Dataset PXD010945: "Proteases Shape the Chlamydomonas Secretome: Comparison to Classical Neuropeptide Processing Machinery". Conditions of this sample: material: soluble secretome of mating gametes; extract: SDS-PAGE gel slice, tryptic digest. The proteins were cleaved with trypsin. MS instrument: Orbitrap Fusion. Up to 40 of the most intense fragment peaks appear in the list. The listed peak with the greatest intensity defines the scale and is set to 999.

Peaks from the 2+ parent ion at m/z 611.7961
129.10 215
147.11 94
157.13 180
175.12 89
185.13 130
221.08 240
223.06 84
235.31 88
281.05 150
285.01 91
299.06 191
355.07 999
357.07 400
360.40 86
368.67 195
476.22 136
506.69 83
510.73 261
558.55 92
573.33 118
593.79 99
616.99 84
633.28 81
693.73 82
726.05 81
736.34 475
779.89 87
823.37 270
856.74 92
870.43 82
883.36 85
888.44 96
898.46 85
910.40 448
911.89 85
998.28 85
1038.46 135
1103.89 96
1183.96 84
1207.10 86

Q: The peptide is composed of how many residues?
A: Residue count: 10.

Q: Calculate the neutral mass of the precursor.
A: Result 1221.578 Da; calc: (m/z − 1.00728) × 2.

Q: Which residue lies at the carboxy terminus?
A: Arginine, i.e. R.

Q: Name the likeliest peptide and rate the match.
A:
#1 LAQSSPYWDR, probability 0.99

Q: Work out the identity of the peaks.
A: y1+ (175.12); y3+ (476.22); y5+ (736.34); y5++ (368.67); y6+ (823.37); y7+ (910.40); y8+ (1038.46); b2+ (185.13); y8-H2O++ (510.73); a2+ (157.13)

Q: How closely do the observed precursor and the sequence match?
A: That is an error of -0.2 ppm, since the calculated m/z is 611.7962.